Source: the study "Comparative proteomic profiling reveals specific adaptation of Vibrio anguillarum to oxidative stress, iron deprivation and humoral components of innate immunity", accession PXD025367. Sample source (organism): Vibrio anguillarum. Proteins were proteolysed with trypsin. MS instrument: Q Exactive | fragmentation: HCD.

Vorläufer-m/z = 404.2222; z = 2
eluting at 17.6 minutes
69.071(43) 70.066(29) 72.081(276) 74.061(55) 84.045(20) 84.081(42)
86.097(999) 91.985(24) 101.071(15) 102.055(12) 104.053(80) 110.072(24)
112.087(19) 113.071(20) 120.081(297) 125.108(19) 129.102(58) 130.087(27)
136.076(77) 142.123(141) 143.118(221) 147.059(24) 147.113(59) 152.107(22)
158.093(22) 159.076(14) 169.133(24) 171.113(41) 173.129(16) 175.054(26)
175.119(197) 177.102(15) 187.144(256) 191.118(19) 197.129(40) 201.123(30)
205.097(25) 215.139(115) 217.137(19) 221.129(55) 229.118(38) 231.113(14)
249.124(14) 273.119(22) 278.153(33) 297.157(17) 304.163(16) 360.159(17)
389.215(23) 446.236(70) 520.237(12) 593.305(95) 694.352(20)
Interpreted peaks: 175.12 [y1], 389.22 [y3], 446.24 [y4], 593.31 [y5], 297.16 [y5++], 694.35 [y6], 215.14 [b2], 158.09 [y1-NH3], 273.12 [y2-NH3], 197.13 [b2-H2O], 187.14 [a2], 177.10 [int. FG-CO], 205.10 [int. FG], 221.13 [int. TF-CO], 231.11 [int. TF-H2O], 249.12 [int. TF], 72.08 [Imm-V], 74.06 [Imm-T], 86.10 [Imm-L/I], 112.09 [Imm-R-NH3], 120.08 [Imm-F]
Assignment: ITFGVDR (prob. 0.98)
Mods: none
Elemental formula: C36H58N10O11
Bonds covered: 5 of 6
Measured neutral mass: 806.430 Da